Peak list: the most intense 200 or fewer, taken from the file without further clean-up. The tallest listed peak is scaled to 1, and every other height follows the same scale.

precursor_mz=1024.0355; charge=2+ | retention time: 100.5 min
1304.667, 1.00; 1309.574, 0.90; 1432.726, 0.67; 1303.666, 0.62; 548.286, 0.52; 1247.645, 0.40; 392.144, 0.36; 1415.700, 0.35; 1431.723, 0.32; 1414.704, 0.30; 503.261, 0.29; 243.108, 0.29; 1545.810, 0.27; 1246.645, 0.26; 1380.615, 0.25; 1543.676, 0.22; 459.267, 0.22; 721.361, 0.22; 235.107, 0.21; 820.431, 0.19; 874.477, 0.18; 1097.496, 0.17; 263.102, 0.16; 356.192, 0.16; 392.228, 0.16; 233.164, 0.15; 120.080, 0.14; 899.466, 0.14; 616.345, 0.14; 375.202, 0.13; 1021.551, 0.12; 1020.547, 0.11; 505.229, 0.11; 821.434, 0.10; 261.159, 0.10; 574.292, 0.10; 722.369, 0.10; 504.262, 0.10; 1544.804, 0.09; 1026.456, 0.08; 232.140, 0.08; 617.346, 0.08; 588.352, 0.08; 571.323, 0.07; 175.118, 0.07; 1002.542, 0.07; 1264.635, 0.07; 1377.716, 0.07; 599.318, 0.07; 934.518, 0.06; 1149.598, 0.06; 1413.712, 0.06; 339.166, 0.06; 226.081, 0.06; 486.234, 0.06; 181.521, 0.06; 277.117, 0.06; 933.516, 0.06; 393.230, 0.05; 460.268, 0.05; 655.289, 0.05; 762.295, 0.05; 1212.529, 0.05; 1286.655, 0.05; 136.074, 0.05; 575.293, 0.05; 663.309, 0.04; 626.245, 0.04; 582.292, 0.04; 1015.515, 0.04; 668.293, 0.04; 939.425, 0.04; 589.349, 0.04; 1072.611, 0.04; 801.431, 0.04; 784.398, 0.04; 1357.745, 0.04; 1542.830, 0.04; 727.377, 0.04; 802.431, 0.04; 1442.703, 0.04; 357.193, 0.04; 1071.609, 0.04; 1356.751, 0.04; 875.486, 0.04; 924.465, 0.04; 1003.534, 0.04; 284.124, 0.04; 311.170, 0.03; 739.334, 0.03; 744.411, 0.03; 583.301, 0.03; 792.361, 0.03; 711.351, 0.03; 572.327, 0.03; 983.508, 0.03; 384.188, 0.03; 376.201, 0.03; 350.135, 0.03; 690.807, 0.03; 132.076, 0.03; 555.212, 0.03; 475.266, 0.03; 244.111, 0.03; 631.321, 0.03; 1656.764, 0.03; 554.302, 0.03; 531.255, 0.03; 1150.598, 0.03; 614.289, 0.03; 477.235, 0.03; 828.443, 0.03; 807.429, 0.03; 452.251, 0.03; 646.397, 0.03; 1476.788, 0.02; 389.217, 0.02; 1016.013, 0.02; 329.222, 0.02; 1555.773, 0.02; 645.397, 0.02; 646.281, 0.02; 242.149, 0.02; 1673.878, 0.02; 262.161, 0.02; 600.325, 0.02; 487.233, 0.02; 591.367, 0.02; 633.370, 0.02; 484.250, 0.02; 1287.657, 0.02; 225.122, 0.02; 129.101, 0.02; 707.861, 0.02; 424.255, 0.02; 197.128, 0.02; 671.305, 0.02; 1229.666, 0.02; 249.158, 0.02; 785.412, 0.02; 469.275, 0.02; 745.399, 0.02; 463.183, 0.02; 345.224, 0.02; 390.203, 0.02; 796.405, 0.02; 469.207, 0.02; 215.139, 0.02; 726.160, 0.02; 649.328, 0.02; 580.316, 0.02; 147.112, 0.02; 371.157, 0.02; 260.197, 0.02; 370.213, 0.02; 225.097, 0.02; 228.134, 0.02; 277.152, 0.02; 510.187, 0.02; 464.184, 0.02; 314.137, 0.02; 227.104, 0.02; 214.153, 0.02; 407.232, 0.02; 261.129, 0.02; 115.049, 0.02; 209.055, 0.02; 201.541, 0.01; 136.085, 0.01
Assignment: FLNQIQGPESIVFDNLGR
Estimated confidence: secure, 99%
Calculated mass: 2046.0534 Da; Precursor mass error: +1.5 ppm; Explained intensity: 42%; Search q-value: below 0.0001; From protein: Cohesin loading factor Ssl3 (KIW84_075504, A0A9D4VWW2); Location: 64-81; Taxon: Pisum sativum; Neutral mass: 2046.056 Da; Order not fixed by the main ion series: F1-L2
Annotated peaks:
120.080 immonium F
175.118 y1+
232.140 y2+
233.164 a2+
261.159 b2+
262.161 b2+ M+1
284.124 int. GPE
314.137 int. PES
345.224 y3+
356.192 int. LNQ
357.193 int. LNQ M+1
371.157 int. GPES
375.202 b3+
376.201 b3+ M+1
459.267 y4+
460.268 y4+ M+1
469.275 int. LNQI
475.266 a4+
484.250 int. NQIQ
486.234 b4-NH3+
487.233 b4-NH3+ M+1
503.261 b4+
504.262 b4+ M+1
574.292 y5+
575.293 y5+ M+1
588.352 a5+
599.318 b5-NH3+
600.325 b5-NH3+ M+1
616.345 b5+
617.346 b5+ M+1
707.861 y13-NH3++
721.361 y6+
722.369 y6+ M+1
727.377 b6-NH3+
744.411 b6+
784.398 b7-NH3+
801.431 b7+
802.431 b7+ M+1
820.431 y7+
821.434 y7+ M+1
933.516 y8+
934.518 y8+ M+1
1002.542 y9-H2O+
1015.515 p-NH3++
1016.013 p-NH3++ M+1
1020.547 y9+
1021.551 y9+ M+1
1149.598 y10+
1150.598 y10+ M+1
1246.645 y11+
1247.645 y11+ M+1
1303.666 y12+
1413.712 y13-H2O+
1414.704 y13-NH3+
1415.700 y13-NH3+ M+1
1431.723 y13+
1544.804 y14+

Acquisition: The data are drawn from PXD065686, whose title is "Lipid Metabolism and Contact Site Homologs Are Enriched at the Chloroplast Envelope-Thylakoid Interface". The sample was obtained from Lathyrus oleraceus. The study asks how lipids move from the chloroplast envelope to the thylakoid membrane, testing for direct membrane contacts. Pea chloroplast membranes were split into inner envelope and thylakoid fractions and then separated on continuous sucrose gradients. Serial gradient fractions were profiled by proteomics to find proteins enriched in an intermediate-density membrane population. Sample details: material: chloroplast membrane fraction; extract: sucrose gradient membrane fraction, in-gel tryptic digest. The digesting enzyme was trypsin. The mass spectrometer was Orbitrap Eclipse.